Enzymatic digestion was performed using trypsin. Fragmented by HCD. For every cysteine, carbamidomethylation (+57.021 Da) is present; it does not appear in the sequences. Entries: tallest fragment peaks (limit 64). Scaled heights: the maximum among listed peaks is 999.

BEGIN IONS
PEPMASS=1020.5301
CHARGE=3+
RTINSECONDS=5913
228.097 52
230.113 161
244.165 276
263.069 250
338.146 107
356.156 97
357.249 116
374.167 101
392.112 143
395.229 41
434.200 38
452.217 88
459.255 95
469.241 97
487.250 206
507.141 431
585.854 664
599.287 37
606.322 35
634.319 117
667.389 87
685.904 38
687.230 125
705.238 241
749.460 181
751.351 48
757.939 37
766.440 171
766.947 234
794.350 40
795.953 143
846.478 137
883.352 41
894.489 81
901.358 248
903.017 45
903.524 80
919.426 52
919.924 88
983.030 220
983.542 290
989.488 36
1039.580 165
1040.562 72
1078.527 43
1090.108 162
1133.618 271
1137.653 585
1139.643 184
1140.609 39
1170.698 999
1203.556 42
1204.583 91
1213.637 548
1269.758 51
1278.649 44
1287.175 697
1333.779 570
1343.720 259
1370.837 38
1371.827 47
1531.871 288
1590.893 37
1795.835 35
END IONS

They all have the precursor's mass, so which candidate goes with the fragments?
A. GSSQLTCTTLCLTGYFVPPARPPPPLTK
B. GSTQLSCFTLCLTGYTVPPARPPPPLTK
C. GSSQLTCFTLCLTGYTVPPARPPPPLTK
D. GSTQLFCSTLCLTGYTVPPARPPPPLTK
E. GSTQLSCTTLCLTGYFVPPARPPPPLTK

D (GSTQLFCSTLCLTGYTVPPARPPPPLTK).

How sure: near certain
Matched peaks:
- 228.097: b3-H2O
- 230.113: internal TQ
- 356.156: b4-H2O
- 374.167: b4
- 395.229: internal TVPP
- 459.255: a5
- 469.241: b5-H2O
- 487.250: b5
- 585.854: y11²⁺
- 606.322: a6
- 634.319: b6
- 685.904: y13²⁺
- 749.460: y7
- 794.350: b7
- 795.953: y15²⁺
- 846.478: y16²⁺
- 894.489: y17-NH3²⁺
- 903.017: y17²⁺
- 903.524: y17²⁺ iso1
- 983.030: y18²⁺
- 1039.580: y19²⁺
- 1090.108: y20²⁺
- 1133.618: y21²⁺
- 1170.698: y11
- 1204.583: b22²⁺
- 1213.637: y22²⁺
- 1269.758: y12
- 1278.649: y23-NH3²⁺
- 1287.175: y23²⁺
- 1343.720: y24²⁺
- 1370.837: y13
- 1590.893: y15
Likely co-fragmented peptide: DM(ox)EDPTPVPNIEEVVLPK (2+, m/z 1019.51): y2 244.165, b2 263.069, y3 357.249, b3 392.112, b4 507.141, b6 705.238, b8 901.358, y10 1137.653, y12 1333.779, y14 1531.871